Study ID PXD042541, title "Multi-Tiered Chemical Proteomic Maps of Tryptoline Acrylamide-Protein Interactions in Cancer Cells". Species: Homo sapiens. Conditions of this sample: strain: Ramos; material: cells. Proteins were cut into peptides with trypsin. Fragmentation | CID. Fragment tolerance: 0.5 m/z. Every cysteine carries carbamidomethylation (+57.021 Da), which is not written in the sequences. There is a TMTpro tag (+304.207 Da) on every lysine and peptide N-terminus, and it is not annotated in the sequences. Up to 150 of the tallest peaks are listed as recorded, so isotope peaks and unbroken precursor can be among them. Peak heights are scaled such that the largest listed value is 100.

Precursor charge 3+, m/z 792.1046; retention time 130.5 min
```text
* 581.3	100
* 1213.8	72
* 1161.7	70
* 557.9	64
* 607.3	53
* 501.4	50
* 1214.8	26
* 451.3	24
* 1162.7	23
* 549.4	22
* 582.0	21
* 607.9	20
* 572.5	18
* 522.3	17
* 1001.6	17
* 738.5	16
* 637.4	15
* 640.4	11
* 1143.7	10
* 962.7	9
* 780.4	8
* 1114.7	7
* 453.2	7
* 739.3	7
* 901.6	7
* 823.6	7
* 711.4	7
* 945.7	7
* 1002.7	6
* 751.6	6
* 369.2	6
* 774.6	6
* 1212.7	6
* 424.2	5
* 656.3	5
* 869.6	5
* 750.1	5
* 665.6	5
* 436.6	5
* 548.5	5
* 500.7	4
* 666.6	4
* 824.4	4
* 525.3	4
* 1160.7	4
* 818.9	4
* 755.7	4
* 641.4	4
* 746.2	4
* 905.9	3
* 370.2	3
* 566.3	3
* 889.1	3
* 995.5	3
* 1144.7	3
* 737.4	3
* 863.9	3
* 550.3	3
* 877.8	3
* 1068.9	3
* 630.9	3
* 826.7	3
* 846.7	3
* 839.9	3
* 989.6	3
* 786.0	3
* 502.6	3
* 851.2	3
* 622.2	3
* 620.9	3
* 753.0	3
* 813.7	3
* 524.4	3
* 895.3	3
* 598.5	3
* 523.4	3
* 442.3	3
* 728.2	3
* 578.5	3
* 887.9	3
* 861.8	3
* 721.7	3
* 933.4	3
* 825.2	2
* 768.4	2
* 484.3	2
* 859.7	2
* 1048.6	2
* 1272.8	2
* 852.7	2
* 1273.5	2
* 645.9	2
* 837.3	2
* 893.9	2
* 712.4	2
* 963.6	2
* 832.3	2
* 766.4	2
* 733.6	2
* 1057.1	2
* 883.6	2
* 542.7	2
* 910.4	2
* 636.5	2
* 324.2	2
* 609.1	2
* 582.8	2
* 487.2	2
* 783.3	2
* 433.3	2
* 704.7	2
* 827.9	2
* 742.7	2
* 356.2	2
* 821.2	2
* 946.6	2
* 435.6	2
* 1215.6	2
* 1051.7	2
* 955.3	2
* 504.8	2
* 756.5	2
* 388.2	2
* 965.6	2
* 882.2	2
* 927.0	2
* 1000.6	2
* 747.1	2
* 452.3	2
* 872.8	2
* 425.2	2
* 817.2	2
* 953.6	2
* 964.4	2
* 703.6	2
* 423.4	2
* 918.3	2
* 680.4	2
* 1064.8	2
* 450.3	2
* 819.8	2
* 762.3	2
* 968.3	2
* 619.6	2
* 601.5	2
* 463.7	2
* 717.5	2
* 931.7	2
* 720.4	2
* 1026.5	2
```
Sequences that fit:
#1 MLPPEELVPYYTDAK: secure
Mods: only the fixed ones
Theoretical neutral mass: 2373.2787 Da
Precursor error: +5.6 ppm
Intensity explained: 61%
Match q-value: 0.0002
Protein's organism: Homo sapiens
Neutral mass: 2373.292 Da
Order taken from the database: M1-L2, P3-E6, P9-Y10
Annotated peaks: 451.3: y1, 452.3: y1 13C, 501.4: b6++, 522.3: y2, 523.4: y2 13C, 549.4: b2, 550.3: b2 13C, 557.9: b7++, 572.5: y7-H2O++, 581.3: y7++, 607.3: b8++, 637.4: y3, 738.5: y4, 739.3: y4 13C, 901.6: y5, 962.7: b14++, 1001.6: b6, 1002.7: b6 13C, 1114.7: b7, 1143.7: y7-H2O, 1161.7: y7, 1162.7: y7 13C, 1213.8: b8, 1214.8: b8 13C